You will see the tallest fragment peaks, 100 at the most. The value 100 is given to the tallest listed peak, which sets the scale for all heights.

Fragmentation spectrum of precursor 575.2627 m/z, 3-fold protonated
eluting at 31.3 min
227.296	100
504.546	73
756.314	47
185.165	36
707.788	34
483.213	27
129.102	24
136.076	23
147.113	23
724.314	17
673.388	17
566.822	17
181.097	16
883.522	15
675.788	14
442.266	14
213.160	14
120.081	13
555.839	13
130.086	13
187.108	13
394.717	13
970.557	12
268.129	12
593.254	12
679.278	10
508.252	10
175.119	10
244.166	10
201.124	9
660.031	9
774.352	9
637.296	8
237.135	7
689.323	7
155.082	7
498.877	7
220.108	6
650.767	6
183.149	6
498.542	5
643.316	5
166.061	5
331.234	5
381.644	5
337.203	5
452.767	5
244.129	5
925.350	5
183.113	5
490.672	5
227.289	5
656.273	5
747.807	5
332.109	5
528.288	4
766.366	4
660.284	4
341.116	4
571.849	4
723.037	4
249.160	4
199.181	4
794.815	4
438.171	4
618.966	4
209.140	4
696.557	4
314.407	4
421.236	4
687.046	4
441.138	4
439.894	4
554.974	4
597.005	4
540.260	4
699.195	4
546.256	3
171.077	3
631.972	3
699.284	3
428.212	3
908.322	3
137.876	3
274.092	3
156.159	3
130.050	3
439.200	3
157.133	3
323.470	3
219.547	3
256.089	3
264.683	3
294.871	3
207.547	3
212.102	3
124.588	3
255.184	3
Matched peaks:
175.119 y1 +R
508.252 y4 +GFE
637.296 y5 +E
774.352 y6 +H
593.254 y9^2+ +TYM[Oxidation]
650.767 y10^2+ +D
679.278 y11^2+ +G
707.788 y12^2+ +G
756.314 y13^2+ +P
504.546 y13^3+
213.160 b2 +VL
675.788 y12-64^2+
724.314 y13-64^2+
747.807 y13-17^2+
185.165 a2
212.102 PGG internal
120.081 immonium F
136.076 immonium Y
Potential peptides:
  VLPGGDTYM[Oxidation]HEGFER (0.99)
Calculated monoisotopic mass: 1722.7672 Da
Bond coverage: 9 of 14
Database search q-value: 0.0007
From protein: Anthrax toxin receptor 1 (ANTXR1, Q9H6X2)
Location: 112-126
Protein's organism: Homo sapiens
Precursor neutral mass: 1722.766 Da

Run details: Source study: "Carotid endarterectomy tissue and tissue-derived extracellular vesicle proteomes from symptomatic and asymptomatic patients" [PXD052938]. The sample was prepared from Homo sapiens. Tissue was pulverised and extracted in RIPA buffer. EVs were isolated by collagenase digestion, size exclusion chromatography and density gradient ultracentrifugation. Digestion used the PreOmics iST kit (Lys-C/trypsin). Label-free LC-MS/MS was run on an Orbitrap Exploris 480. The peptides result from digestion with trypsin. MS/MS on Orbitrap Exploris 480, fragmentation by HCD.